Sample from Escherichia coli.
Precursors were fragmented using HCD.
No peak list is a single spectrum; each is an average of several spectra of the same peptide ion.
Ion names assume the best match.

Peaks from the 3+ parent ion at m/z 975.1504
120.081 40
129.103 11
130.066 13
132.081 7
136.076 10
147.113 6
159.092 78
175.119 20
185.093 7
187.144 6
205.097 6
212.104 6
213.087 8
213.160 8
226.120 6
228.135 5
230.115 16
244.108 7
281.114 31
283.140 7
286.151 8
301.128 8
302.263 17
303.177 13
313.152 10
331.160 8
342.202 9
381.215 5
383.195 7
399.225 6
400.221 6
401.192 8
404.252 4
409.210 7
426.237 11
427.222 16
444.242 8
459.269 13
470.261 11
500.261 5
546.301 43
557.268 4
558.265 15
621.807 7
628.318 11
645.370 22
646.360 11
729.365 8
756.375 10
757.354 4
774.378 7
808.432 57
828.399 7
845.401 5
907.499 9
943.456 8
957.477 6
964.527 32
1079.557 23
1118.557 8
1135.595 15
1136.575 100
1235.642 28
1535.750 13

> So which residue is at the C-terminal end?
It is arginine (R).

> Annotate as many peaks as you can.
  175.119 y1
  303.177 y2
  459.269 y4
  546.301 y5
  645.370 y6
  808.432 y7
  907.499 y8
  964.527 y9
  1079.557 y10
  1136.575 y11
  1235.642 y12
  1535.750 y15
  230.115 b2
  331.160 b3
  444.242 b4
  774.378 b7
  845.401 b8
  286.151 y2-NH3
  1118.557 y11-H2O
  212.104 b2-H2O
  213.087 b2-NH3
  313.152 b3-H2O
  426.237 b4-H2O
  427.222 b4-NH3
  557.268 b5-H2O
  558.265 b5-NH3
  628.318 b6-H2O
  756.375 b7-H2O
  757.354 b7-NH3
  828.399 b8-NH3
  228.135 VQ internal
  244.108 GW internal
  301.128 GGW internal
  136.076 imm(Y)
  159.092 imm(W)

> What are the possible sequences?
1. QTTIMAQANSTLGAGGWVGN(+0.98)GVYVSGVQR, near certain, 99%

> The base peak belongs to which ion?
The identity of the m/z 1136.575 peak is y11: the last 11 residues (GNGVYVSGVQR), charge 1+.

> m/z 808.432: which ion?
That's y7 at m/z 808.432, in other words the last 7 residues (YVSGVQR), charge 1+.

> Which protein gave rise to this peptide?
Flagellar hook-associated protein 1 (flgK, P33235), residues 37 to 65.